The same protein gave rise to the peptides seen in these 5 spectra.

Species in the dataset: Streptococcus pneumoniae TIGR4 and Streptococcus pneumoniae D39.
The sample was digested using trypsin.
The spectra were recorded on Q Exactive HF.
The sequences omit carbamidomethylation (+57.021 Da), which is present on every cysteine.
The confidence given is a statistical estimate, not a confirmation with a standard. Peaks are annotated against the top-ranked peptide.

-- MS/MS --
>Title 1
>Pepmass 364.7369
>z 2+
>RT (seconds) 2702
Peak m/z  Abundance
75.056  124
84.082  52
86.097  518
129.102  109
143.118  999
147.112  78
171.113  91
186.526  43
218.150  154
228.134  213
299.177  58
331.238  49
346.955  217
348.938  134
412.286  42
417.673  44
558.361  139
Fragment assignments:
ion	m/z
y1 +K	147.112
y2 +A	218.150
y3 +L	331.238
y6 +GGL	558.361
b2 +GI	171.113
b3 +G	228.134
y1-H2O	129.102
a2	143.118
K-NH3 immonium	84.082
L/I immonium	86.097
Proposed sequence: GIGGLLAK (confident)

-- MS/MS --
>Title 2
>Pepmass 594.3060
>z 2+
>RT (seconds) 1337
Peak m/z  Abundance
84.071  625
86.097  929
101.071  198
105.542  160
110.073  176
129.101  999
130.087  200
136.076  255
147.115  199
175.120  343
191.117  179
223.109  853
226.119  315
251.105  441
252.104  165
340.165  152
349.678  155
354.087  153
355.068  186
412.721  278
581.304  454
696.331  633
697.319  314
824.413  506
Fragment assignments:
ion	m/z
y1 +R	175.120
y5	581.304
y6 +D	696.331
y7 +K	824.413
y7(2+)	412.721
b2 +SY	251.105
a2	223.109
L/I immonium	86.097
Y immonium	136.076
Proposed sequence: SYIKDTFTGR (confident)

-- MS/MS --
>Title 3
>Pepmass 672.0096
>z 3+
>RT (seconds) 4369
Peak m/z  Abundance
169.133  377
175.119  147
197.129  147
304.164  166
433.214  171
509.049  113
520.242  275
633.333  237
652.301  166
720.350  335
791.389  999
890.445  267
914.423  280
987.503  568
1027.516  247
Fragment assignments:
ion	m/z
y1 +R	175.119
y2 +E	304.164
y4 +SE	520.242
y5 +I	633.333
y6 +S	720.350
y7 +A	791.389
y8 +V	890.445
y9 +P	987.503
b6	652.301
b8 +VY	914.423
b9 +L	1027.516
internal PV-CO	169.133
internal PV	197.129
Proposed sequence: SSSFKDVYLPVASISEER (confident)

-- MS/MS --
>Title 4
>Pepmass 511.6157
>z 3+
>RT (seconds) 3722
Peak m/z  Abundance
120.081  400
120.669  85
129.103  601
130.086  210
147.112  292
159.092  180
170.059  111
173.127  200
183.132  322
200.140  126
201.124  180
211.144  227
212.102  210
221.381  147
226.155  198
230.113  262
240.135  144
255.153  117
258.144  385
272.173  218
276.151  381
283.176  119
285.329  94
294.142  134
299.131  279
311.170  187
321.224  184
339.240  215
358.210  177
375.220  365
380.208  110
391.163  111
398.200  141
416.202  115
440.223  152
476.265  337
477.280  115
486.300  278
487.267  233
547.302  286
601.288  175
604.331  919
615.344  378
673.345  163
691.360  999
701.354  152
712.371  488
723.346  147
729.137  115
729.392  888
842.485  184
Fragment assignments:
ion	m/z
y1 +K	147.112
y2 +E	276.151
y3 +V	375.220
y4 +T	476.265
y5 +A	547.302
y6 +G	604.331
y7 +S	691.360
b2 +KP	226.155
b3 +L	339.240
b4 +F	486.300
b5 +E	615.344
b6 +N	729.392
b7 +L	842.485
y1-H2O	129.103
y1-NH3	130.086
y2-H2O	258.144
y7-H2O	673.345
b3-H2O	321.224
b6-NH3	712.371
internal LS-CO	173.127
internal LS	201.124
internal PL	211.144
internal GAT-H2O	212.102
internal GAT	230.113
internal PLF	358.210
F immonium	120.081
Proposed sequence: KPLFENLSGATVEK (confident)

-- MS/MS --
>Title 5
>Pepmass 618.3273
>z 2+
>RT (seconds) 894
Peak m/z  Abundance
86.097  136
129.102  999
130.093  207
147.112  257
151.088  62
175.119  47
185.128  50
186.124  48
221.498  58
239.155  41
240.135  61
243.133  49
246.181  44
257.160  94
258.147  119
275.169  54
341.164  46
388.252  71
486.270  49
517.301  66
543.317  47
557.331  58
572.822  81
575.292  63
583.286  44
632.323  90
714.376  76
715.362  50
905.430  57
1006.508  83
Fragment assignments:
ion	m/z
y1 +K	147.112
y2 +Q	275.169
y3 +L	388.252
y4 +E	517.301
y5 +D	632.323
y9	1006.508
y1-H2O	129.102
y2-H2O	257.160
y2-NH3	258.147
y6-NH3	714.376
L/I immonium	86.097
Proposed sequence: KTTSSVDELQK (confident)

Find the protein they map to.
Immunoglobulin A1 protease (iga, Q97QP7, Streptococcus pneumoniae).